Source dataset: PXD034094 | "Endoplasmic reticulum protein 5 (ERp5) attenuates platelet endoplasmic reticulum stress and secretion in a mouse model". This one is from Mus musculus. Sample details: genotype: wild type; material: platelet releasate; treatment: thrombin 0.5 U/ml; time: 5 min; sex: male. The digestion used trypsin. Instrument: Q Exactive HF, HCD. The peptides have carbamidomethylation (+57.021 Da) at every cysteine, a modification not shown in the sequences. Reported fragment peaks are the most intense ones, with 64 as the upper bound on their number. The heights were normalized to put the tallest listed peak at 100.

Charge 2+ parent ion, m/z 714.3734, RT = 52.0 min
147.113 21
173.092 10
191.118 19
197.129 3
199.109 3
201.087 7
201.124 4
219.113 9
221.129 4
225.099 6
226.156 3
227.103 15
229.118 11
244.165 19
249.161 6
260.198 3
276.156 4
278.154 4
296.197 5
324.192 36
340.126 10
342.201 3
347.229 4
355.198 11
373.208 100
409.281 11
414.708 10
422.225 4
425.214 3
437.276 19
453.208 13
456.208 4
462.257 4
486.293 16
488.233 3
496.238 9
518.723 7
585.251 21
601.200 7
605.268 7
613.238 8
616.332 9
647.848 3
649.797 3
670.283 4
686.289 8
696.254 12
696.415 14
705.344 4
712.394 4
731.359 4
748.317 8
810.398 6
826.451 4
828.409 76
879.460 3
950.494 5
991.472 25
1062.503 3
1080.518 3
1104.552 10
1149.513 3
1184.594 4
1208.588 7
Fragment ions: 147.113 = y1, 244.165 = y2, 373.208 = y3, 488.233 = y4, 616.332 = y5, 731.359 = y6, 828.409 = y7, 414.708 = y7(2+), 991.472 = y8, 496.238 = y8(2+), 1104.552 = y9, 324.192 = b3, 437.276 = b4, 226.156 = y2-H2O, 355.198 = y3-H2O, 810.398 = y7-H2O, 197.129 = a2, 296.197 = a3, 409.281 = a4, 199.109 = int. EP-CO, 227.103 = int. EP, 456.208 = int. PDKD, 585.251 = int. PDKDE
Hits:
1) [Gln->pyro-Glu]-QIVLYPDKDEPK (prob. 99%)
Elemental formula: C66H102N14O21
Monoisotopic mass: 1426.7344 Da
Precursor error: -1.5 ppm
Explained intensity: 61%
Bond coverage: 9 of 11
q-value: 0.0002
Source protein: Apolipoprotein B-100 (Apob, E9Q414)
Observed mass: 1426.732 Da
Residues the ladder does not order: Q1-V3
Probably co-isolated: FAEEACALLTSSK, 2+, precursor 713.85. Ions: 219.113 = b2, 422.225 = y4, 879.460 = y8, 950.494 = y9, 1208.588 = y11